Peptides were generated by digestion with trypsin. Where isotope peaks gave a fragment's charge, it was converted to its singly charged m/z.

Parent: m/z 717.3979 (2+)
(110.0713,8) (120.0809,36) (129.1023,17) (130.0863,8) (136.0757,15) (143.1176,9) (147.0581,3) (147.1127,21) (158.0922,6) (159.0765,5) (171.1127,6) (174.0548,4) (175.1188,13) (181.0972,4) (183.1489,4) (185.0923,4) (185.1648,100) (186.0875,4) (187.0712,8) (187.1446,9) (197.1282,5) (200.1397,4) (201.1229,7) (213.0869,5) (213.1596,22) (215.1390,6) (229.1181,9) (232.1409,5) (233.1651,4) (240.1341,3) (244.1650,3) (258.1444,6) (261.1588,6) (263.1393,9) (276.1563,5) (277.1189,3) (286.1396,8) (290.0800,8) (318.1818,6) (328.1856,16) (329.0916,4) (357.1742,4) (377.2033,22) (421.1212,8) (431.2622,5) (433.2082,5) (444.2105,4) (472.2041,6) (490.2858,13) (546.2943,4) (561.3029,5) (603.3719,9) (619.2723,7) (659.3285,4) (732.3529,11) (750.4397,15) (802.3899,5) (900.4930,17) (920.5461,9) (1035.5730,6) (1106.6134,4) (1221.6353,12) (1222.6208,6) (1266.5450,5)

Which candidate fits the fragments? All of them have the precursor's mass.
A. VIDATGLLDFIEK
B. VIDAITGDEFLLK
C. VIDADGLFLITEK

Answer: C

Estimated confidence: very high, 99%
Marked peaks: [(120.0809, "imm. F"), (129.1023, "y1-H2O"), (130.0863, "y1-NH3"), (143.1176, "int GL-CO"), (147.1127, "y1"), (159.0765, "int DA-CO"), (171.1127, "int GL"), (185.1648, "a2"), (187.0712, "int DA"), (187.1446, "int IT-CO"), (197.1282, "int IT-H2O"), (201.1229, "int ID-CO"), (213.1596, "b2"), (215.1390, "int IT"), (229.1181, "int ID"), (233.1651, "int LF-CO"), (258.1444, "y2-H2O"), (261.1588, "int LF"), (276.1563, "y2"), (286.1396, "int DGL"), (318.1818, "int GLF"), (328.1856, "b3"), (357.1742, "int ADGL"), (377.2033, "y3"), (431.2622, "int GLFL"), (433.2082, "int DGLF"), (490.2858, "y4"), (603.3719, "y5"), (750.4397, "y6"), (920.5461, "y8"), (1035.5730, "y9"), (1106.6134, "y10"), (1221.6353, "y11")]